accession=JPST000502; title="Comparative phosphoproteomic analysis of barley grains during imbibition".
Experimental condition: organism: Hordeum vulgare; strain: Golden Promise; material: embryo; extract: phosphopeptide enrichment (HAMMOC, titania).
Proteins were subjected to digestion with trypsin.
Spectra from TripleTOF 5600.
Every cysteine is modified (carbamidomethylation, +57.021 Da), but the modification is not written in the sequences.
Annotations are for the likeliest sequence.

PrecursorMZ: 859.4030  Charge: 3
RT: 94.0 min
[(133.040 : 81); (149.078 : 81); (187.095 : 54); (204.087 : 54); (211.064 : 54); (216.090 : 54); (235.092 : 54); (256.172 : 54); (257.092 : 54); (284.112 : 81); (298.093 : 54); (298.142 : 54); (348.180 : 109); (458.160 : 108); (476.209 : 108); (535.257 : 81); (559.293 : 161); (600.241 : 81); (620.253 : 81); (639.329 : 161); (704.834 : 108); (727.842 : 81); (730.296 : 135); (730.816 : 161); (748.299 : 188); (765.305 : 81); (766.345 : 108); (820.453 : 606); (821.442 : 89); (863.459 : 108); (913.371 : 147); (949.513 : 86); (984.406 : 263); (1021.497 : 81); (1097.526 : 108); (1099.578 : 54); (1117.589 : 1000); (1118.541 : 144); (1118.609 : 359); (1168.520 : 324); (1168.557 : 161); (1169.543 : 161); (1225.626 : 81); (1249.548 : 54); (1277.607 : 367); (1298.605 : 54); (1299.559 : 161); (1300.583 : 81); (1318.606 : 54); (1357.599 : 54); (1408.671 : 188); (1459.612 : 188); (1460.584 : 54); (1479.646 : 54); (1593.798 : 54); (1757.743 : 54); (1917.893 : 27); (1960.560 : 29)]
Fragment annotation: y4 348.180; y8 820.453; y9 +E 949.513; y11 +PA 1117.589; y11++ 559.293; y12 +C 1277.607; y13 +M 1408.671; y13++ 704.834; b8 913.371; b9 +A 984.406; b11 +LA 1168.520; b12 +M 1299.559; b13 +C 1459.612; b13++ 730.296; y11-H2O 1099.578; y21-H2O++ 1118.541; b6-NH3 620.253; b7-H2O 748.299; imm. C(cam) 133.040
Candidate: GHQENAEFALAMCPAEPYVLSGGK
Confidence: 90%
Monoisotopic mass: 2575.1835 Da
Precursor mass error: +1.4 ppm
Matched intensity: 57%
Neutral mass: 2575.187 Da